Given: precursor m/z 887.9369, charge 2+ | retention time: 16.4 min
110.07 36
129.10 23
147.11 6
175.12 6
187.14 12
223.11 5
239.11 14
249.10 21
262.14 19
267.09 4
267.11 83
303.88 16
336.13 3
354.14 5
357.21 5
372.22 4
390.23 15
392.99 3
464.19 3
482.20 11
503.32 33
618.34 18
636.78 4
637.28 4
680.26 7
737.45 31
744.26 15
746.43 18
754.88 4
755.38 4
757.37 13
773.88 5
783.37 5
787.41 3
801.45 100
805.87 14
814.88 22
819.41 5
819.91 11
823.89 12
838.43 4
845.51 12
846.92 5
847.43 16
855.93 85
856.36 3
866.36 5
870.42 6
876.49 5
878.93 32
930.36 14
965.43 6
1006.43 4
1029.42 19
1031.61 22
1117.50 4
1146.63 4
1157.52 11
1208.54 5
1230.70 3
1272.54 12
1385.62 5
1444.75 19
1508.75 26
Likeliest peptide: HESQM[+15.9949]DSVVKDLKDK
Probability correct: 99%
Mods: oxidation on M5 | Molecular formula: C73H123N21O28S | Precursor error: +1.4 ppm | Intensity explained: 72% | Bond coverage: 13 of 14 | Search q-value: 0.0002 | Protein's organism: Homo sapiens | Precursor neutral mass: 1773.859 Da | Residues whose order the peaks leave open: S7-V8
What each peak is:
110.07 Imm-H
129.10 y1-18
147.11 y1
239.11 a2
249.10 b2-18
262.14 y2
267.11 b2
336.13 b3-18
354.14 b3
357.21 internal KDL
372.22 y3-18
390.23 y3
464.19 b4-18
482.20 b4
503.32 y4
618.34 y5
636.78 b11^2
637.28 b11^2 iso1
680.26 b6-64
744.26 b6
746.43 y6
754.88 y13^2
755.38 y13^2 iso1
757.37 b13^2
787.41 y14-64^2
805.87 b14-18^2
814.88 b14^2
819.41 y14^2
845.51 y7
855.93 prec-64^2
866.36 b8-64
878.93 prec-18^2
930.36 b8
965.43 b9-64
1029.42 b9
1031.61 y9
1146.63 y10
1157.52 b10
1208.54 b11-64
1272.54 b11
1385.62 b12
1444.75 y13-64
1508.75 y13

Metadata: Sample from Homo sapiens. Recorded for this sample: material: right atrium biopsy; clinical group: mitral valve regurgitation; fraction: 12. Proteolytic enzyme: trypsin. Spectra were acquired by HCD fragmentation; the instrument was Q Exactive.